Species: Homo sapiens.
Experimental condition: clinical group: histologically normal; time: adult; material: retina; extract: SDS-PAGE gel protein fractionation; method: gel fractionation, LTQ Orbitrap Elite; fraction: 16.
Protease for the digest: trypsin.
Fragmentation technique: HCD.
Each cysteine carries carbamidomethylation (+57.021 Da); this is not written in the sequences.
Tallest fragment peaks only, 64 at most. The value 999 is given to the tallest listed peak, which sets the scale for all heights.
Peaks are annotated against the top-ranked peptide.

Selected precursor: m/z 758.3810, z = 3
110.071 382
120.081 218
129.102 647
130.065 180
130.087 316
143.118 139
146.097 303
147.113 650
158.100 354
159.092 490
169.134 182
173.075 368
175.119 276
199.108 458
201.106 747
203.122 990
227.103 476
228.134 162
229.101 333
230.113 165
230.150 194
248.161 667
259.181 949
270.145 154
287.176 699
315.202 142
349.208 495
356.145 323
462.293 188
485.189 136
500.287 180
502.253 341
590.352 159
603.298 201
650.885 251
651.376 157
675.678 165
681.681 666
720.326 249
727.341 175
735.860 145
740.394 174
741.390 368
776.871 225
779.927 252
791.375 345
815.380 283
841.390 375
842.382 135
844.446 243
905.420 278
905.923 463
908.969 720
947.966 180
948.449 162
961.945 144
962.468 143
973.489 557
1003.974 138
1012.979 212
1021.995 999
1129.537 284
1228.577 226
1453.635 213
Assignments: 147.113 -> y1, 248.161 -> y2, 349.208 -> y3, 462.293 -> y4, 590.352 -> y5, 650.885 -> y11(2+), 779.927 -> y13(2+), 844.446 -> y14(2+), 908.969 -> y15(2+), 973.489 -> y16(2+), 681.681 -> y17(3+), 129.102 -> y1-H2O, 130.087 -> y1-NH3, 230.150 -> y2-H2O, 203.122 -> a2, 356.145 -> internal PEE, 485.189 -> internal PEEE
Candidates, best first: {"MVPEEEQ[Deamidated]ELRAQLEQLTTK": "uncertain", "MVPEEEQELRAQ[Deamidated]LEQLTTK": "uncertain"}
The fragments leave the site open.
Protein match: Retinaldehyde-binding protein 1 (RLBP1, P12271); Position in protein: 10-28; Organism: Homo sapiens; Observed mass: 2272.121 Da